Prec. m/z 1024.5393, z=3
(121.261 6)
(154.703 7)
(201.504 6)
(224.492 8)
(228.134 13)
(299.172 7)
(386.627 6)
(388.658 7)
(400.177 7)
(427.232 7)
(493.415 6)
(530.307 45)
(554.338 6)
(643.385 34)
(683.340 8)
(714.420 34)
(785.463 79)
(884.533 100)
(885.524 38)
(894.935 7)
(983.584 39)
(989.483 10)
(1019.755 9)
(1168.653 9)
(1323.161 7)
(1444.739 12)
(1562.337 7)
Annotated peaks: 884.533: y9, 785.463: y8, 530.307: y5, 983.584: y10, 714.420: y7, 643.385: y6, 228.134: b2, 1444.739: b13, 683.340: b6, 299.172: b3, 894.935: b16^2, 427.232: b4
Interpretation: LNAQQQVQNHAVLTNEDGQVVAAIGLQGR
Assignment confidence: good
Formula: C129H215N43O44
Theoretical neutral mass: 3070.5908 Da
Mass error: +1.7 ppm
Cleavages seen: 12 of 28
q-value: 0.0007
Measured neutral mass: 3070.596 Da

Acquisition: The digest was prepared with trypsin. Setup: Q Exactive, HCD.